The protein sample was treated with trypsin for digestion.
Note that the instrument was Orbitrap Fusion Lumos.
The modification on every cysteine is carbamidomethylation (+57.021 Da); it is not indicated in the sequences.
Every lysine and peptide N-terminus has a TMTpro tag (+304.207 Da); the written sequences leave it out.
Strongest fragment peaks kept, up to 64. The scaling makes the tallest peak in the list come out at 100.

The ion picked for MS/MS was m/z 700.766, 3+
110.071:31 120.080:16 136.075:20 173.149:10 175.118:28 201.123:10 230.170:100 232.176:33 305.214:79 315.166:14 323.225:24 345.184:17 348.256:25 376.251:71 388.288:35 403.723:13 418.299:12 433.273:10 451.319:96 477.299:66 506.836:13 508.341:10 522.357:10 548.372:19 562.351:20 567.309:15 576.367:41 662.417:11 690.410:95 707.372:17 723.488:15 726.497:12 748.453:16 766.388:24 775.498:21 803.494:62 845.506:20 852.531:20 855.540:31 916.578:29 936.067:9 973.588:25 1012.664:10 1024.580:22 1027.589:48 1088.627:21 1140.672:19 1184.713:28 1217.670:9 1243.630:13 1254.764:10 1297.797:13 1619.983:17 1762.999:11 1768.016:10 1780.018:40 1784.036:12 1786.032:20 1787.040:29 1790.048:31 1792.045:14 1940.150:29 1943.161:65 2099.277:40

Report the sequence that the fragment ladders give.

The 3+ precursor ion, m/z 700.766, has neutral mass 2099.276 Da.

y series, read from the C-terminus, beginning at water plus a proton (19.018):
y1 451.319: +432.301 = K(+304.21)
y3 1012.664: +561.345 = perhaps E + K(+304.21) (order unknown)
y5 1184.713: +172.049 = perhaps D + G (order unknown)
y6 1297.797: +113.084 = L/I
The last y ion falls 802.49 short of MH+, which corresponds to an unassigned stretch

Take a proton (1.007) as the start and read the b series from the N-terminus:
b1 376.251: +375.244 = A with the terminal +304.21
b2 477.299: +101.048 = T
b3 576.367: +99.068 = V
b4 690.410: +114.043 = N
b5 803.494: +113.084 = L/I
b6 916.578: +113.084 = L/I
b8 1088.627: +172.049 = perhaps D + G (order unknown)
b9 1217.670: +129.043 = E
Going from the last b ion to the whole peptide (MH+ minus water): 864.60 = tentatively K(+304.21) + K(+304.21)

Given the precursor mass, the b ion at 1217.670 and the y ion at 451.319 break bonds that are 432.30 apart: K(+304.21)

Partial sequence: ATVNLL[172.049 Da]EKK. Any L could be I.

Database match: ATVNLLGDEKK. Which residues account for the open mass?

172.049: GD, 172.048 by calculation
The whole peptide comes to 2099.277 Da, against 2099.276 measured.

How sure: 0.99
Identified fragments: 451.32 y(1), 690.41 b(4), 305.21 whole tag, 376.25 b(1), 477.30 b(2), 803.49 b(5), 576.37 b(3), 916.58 b(6), 1184.71 y(5), 348.26 a(1), 775.50 a(5), 1088.63 b(8), 548.37 a(3), 315.17 TVN internal, 1297.80 y(6), 506.84 y(3)^2, 662.42 a(4), 1012.66 y(3), 1217.67 b(9)